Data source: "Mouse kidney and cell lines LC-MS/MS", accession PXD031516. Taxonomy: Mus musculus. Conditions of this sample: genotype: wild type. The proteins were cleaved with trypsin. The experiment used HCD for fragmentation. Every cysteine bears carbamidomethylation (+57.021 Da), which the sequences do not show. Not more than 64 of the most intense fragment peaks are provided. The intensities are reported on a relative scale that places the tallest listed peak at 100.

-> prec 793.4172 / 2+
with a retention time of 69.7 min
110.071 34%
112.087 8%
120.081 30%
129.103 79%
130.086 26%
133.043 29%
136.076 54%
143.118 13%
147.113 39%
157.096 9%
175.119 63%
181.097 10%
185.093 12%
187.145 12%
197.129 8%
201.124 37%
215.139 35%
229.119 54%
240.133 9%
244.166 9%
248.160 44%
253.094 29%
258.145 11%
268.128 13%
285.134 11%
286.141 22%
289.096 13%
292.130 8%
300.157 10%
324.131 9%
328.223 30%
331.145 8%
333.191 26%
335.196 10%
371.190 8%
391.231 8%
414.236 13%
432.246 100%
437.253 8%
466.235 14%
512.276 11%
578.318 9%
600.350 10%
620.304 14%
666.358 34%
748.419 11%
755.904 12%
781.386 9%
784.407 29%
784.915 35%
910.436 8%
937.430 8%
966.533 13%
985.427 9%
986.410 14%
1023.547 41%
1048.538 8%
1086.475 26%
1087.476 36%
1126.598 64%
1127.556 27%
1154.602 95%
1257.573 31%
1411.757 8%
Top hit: RPLELEVEGMPSTK
Posterior probability: 0.90
Modifications: none
Formula: C68H116N18O23S
Theoretical neutral mass: 1584.8181 Da
Precursor error: +1.1 ppm
Explained intensity: 43%
Protein match: Serine/threonine-protein kinase Chk2 (Chek2, Q9Z265)
Residues: 524-537
Protein's organism: Mus musculus
Order taken from the database: R1-E8
Peaks accounted for:
  112.087 Imm-R-17
  129.103 y1-18
  130.086 y1-17
  147.113 y1
  248.160 y2
  268.128 internal VEG-18
  286.141 internal VEG
  335.196 y3
  414.236 y4-18
  432.246 y4
  512.276 b9^2+
  620.304 y6
  784.407 parent-18^2+
  784.915 parent-17^2+
  966.533 b8
  1023.547 b9
  1126.598 a10
  1154.602 b10